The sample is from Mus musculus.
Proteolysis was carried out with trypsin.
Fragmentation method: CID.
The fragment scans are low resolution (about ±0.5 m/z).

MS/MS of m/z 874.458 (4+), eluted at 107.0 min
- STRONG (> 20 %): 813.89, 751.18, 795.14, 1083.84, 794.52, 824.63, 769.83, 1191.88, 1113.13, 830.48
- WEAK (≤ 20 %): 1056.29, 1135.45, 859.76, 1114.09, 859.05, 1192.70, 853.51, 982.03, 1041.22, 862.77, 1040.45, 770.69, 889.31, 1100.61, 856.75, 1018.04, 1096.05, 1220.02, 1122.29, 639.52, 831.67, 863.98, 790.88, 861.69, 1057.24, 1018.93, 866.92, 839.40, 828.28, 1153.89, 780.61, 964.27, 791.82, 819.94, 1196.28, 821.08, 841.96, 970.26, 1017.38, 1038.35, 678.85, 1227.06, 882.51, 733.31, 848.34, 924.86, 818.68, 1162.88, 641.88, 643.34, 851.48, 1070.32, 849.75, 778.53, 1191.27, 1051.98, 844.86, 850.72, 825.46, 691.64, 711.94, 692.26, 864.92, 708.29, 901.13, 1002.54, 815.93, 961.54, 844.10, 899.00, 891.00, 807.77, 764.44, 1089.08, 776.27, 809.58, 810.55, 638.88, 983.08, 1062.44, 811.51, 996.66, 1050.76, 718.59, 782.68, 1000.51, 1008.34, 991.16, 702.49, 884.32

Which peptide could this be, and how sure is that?
(tmt)-IQDEIPALSVSRPQTGLSFLGPEPEDLEDL (prob. 0.99)

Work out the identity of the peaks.
769.83: b(12) 2+, 828.28: b(5), 830.48: y(7), 831.67: y(7) isotope, 1018.04: b(17) 2+, 1056.29: y(9), 1057.24: y(9) isotope, 1100.61: y(20) 2+, 1113.13: y(10), 1114.09: y(10) isotope, 1135.45: b(19) 2+, 1191.88: b(20) 2+, 1220.02: b(21) 2+

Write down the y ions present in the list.
y7, y9, y10 and y20.